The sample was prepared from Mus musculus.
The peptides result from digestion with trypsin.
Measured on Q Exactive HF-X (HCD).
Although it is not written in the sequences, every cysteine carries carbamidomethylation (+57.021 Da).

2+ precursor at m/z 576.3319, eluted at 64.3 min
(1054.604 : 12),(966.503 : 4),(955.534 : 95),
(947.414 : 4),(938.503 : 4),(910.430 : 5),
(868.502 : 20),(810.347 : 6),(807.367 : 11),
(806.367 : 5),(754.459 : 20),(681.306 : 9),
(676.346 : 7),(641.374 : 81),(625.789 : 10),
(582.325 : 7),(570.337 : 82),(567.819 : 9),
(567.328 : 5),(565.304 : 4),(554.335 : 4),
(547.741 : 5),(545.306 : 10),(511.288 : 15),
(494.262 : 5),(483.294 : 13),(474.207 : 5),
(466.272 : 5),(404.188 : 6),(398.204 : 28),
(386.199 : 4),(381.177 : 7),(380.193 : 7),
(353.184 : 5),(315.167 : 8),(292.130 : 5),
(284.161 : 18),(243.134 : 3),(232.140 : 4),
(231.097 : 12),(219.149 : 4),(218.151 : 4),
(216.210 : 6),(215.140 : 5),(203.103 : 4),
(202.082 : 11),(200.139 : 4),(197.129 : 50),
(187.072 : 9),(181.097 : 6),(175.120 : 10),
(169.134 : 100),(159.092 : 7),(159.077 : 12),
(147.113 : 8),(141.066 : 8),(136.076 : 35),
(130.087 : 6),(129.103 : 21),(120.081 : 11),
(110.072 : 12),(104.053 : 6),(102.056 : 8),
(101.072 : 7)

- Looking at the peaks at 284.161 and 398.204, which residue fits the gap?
  A gap of 114.043 fits asparagine (N), residue mass 114.043.

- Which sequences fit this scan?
  PVSNIAPAAVGR
How sure: 99%

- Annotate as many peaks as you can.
  a2 169.134, y10 955.534, y6 570.337, y7 641.374, b2 197.129, b4 398.204, y9 868.502, y8 754.459, b3 284.161, b5 511.288, a5 483.294, y11 1054.604, SN internal 202.082, y1 175.120, precursor-NH3++ 567.819, SNI internal 315.167, b4-NH3 381.177, b4-H2O 380.193, b6 582.325, b5-NH3 494.262, precursor-H2O++ 567.328, y2 232.140, b6-NH3 565.304, y10-NH3 938.503, a6 554.335

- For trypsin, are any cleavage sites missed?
  Zero.

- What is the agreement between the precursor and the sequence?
  The m/z calculates to 576.3302, so the error is +2.9 ppm.